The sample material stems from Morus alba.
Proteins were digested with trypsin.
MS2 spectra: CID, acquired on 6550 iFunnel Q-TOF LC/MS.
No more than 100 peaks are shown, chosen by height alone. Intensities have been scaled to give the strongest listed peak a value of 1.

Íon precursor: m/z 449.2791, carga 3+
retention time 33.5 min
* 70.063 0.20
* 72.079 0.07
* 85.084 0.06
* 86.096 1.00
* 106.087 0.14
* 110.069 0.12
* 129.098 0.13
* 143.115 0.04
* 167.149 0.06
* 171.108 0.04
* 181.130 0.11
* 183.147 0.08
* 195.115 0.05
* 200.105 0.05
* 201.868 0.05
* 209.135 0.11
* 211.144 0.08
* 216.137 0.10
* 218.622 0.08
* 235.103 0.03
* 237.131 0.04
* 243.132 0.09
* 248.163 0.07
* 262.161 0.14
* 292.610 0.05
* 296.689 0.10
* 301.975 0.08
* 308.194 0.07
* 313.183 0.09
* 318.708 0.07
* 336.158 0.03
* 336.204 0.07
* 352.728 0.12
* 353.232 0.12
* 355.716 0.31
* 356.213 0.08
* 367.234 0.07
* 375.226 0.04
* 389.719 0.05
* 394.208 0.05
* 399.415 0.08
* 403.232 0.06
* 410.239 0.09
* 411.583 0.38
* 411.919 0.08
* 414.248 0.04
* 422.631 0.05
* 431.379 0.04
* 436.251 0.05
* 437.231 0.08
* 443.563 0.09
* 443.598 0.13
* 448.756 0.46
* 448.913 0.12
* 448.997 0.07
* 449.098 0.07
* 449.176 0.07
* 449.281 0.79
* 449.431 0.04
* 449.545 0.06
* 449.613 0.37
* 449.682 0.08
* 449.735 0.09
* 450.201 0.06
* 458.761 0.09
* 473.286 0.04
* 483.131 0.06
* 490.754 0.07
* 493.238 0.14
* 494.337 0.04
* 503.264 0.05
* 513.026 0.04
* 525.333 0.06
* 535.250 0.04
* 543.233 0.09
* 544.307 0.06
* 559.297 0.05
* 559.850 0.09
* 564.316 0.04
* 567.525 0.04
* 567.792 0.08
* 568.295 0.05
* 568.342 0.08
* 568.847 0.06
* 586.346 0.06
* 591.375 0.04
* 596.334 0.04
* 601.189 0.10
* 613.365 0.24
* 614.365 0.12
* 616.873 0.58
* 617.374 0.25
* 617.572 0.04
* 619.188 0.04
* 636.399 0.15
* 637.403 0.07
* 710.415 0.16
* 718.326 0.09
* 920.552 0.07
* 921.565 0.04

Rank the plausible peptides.
LPSKPLPPAQAVK, 99%

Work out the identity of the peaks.
P immonium (70.063) | V immonium (72.079) | L/I immonium (86.096) | a2 (183.147) | internal AQ (200.105) | b2 (211.144) | b5++ (262.161) | internal PLP (308.194) | b6++ (318.708) | y7++ (355.716) | b7++ (367.234) | internal PPAQ (394.208) | internal PSKP (410.239) | y12+++ (411.583) | y12+++ M+1 (411.919) | prec-NH3+++ (443.598) | prec+++ (449.281) | prec+++ M+1 (449.613) | internal PPAQAV (564.316) | y11++ (568.342) | y11++ M+1 (568.847) | y6-NH3 (596.334) | y6 (613.365) | y6 M+1 (614.365) | y12++ (616.873) | y12++ M+1 (617.374) | b6 (636.399) | b6 M+1 (637.403) | y7 (710.415) | y9 (920.552)